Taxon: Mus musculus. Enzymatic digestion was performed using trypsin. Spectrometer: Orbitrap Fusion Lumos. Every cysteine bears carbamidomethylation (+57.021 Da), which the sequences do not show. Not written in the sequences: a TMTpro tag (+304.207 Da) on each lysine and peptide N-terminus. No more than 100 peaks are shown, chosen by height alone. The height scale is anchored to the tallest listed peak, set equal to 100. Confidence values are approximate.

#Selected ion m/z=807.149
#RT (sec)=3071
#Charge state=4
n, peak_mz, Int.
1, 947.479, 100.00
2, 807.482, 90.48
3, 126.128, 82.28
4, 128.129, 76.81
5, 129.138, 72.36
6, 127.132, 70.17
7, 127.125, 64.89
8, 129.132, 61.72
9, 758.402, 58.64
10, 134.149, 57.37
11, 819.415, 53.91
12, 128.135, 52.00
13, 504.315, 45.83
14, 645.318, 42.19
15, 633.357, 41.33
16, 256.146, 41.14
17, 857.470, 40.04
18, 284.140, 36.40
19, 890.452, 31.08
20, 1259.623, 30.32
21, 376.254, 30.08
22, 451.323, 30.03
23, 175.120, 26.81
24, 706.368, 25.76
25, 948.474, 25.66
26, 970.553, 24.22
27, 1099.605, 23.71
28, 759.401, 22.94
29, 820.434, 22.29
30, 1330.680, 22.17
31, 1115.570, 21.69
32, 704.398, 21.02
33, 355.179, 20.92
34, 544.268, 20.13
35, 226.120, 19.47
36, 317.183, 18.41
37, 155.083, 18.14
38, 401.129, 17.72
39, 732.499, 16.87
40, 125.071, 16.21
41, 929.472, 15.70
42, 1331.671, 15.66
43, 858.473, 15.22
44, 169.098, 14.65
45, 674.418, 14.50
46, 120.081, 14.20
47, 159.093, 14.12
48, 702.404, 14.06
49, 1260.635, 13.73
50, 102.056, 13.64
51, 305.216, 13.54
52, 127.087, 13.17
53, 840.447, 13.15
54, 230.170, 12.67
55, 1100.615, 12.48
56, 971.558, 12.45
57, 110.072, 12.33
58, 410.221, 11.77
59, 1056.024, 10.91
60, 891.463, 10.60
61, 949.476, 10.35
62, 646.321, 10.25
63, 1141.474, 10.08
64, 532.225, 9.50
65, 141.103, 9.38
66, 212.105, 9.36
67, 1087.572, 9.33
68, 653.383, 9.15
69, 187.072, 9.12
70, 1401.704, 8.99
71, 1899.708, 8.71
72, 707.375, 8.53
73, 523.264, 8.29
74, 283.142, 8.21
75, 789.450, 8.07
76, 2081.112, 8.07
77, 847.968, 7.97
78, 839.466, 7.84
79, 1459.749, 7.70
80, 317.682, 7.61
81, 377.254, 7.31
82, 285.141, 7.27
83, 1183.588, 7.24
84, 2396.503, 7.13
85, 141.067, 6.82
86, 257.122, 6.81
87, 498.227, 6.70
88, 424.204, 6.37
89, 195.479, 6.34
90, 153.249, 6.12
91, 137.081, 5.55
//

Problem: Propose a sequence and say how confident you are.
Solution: AQEADAGPAPWASGPNAACELVLTTMHR
Est. probability: 99%
Other candidates: n/a

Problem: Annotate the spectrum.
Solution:
immonium E	102.056
immonium H	110.072
tag reporter	126.128
int. GP-CO	127.087
tag reporter	127.125
tag reporter	127.132
tag reporter	128.129
tag reporter	128.135
tag reporter	129.132
tag reporter	129.138
tag reporter	134.149
int. PA-CO	141.103
int. GP	155.083
immonium W	159.093
int. PA	169.098
y1	175.120
int. AD	187.072
int. PN	212.105
int. AGP	226.120
int. PW-CO	256.146
int. PNA	283.142
int. PW	284.140
int. PW 13C	285.141
whole tag	305.216
int. APW	355.179
b1	376.254
b1 13C	377.254
b2	504.315
y4	544.268
b3	633.357
y5	645.318
y5 13C	646.321
b4	704.398
y6	758.402
y6 13C	759.401
b5	819.415
y7-H2O	839.466
y7-NH3	840.447
y7	857.470
y7 13C	858.473
b6	890.452
b7-H2O	929.472
b7	947.479
b7 13C	948.474
b7 13C2	949.476
y8	970.553
y8 13C	971.558
y19++	1056.024
a9	1087.572
y9	1099.605
y9 13C	1100.615
b9	1115.570
y10	1259.623
y10 13C	1260.635
y11	1330.680
y12	1401.704